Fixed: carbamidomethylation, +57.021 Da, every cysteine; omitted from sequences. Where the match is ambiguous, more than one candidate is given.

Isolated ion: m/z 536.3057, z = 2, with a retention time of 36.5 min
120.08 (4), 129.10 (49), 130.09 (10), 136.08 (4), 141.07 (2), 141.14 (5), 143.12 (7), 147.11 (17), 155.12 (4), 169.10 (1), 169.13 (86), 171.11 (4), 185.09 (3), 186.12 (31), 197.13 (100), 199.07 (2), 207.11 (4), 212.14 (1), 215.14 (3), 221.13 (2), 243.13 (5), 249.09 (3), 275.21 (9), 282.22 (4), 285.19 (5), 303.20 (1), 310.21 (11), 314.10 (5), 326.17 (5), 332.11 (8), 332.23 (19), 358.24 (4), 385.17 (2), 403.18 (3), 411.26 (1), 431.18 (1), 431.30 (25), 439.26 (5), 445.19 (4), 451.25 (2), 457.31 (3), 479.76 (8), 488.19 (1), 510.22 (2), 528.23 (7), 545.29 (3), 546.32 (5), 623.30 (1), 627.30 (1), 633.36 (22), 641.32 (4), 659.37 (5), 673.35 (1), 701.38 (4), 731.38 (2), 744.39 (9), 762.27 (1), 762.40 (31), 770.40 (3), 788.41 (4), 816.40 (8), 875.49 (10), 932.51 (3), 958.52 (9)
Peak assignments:
b2	197.13
a2	169.13
y1-H2O	129.10
y7	762.40
int. GK	186.12
y4	431.30
y6	633.36
y3	332.23
y1	147.11
b3	310.21
y1-NH3	130.09
y8	875.49
y2	275.21
y7-H2O	744.39
int. ESD	332.11
int. GL-CO	143.12
b4	439.26
y5	546.32
int. ESD-H2O	314.10
int. VGK	285.19
int. LE	243.13
a3	282.22
b6	641.32
int. GL	171.11
int. LESD	445.19
y9	932.51
int. LE-CO	215.14
a4	411.26
b6-H2O	623.30
int. ESDV	431.18
Putative IDs: {"(+26.02)-LGLESDVGKK": "leaning"}

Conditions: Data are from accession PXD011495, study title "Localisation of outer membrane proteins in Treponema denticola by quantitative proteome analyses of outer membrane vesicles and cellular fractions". Sample: Treponema denticola ATCC 35405. Sample details: strain: ATCC 35405. The proteins underwent trypsin digestion. Measured on Q Exactive.